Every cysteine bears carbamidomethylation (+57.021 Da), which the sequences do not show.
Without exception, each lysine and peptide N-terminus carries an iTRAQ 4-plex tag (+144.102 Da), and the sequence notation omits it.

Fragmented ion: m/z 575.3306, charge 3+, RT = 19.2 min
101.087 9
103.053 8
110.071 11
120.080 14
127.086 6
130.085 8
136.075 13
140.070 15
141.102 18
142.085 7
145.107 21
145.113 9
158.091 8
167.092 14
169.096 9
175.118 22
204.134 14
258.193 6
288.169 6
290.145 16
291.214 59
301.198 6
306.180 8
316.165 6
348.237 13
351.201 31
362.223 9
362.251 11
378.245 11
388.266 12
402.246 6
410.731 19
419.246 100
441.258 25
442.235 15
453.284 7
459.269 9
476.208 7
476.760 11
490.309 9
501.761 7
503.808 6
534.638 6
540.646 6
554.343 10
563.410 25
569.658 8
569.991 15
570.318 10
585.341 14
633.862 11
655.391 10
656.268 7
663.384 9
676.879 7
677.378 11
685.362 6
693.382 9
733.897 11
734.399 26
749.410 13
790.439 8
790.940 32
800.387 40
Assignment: INSITVDNCKK
ID confidence: confident
Mods: only the fixed ones; Formula: C65[13C]9H130N19[15N]3O22S; Calculated monoisotopic mass: 1722.9664 Da; Explained intensity: 39%; Taxon: Homo sapiens; Measured neutral mass: 1722.970 Da; Order taken from the database: I4-V6
Assignments:
145.11  whole tag
258.19  b1
291.21  y1
362.22  y3 2+
410.73  y4-NH3 2+
419.25  y4 2+
441.26  b3-H2O
459.27  b3
476.76  y5 2+
554.34  b4-H2O
563.41  y2
569.66  precursor-NH3 3+
569.99  precursor-NH3 3+ isotope
655.39  b5-H2O
676.88  y9 2+
677.38  y9 2+ isotope
733.90  y10 2+

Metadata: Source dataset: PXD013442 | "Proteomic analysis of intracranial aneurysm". Organism of origin: Homo sapiens. Sample conditions: material: brain vessel tissue; groups in itraq mix: control and three intracranial aneurysm subgroups (pooled). Digestion was done with trypsin. For these measurements the instrument was LTQ Orbitrap and fragmentation was done by HCD.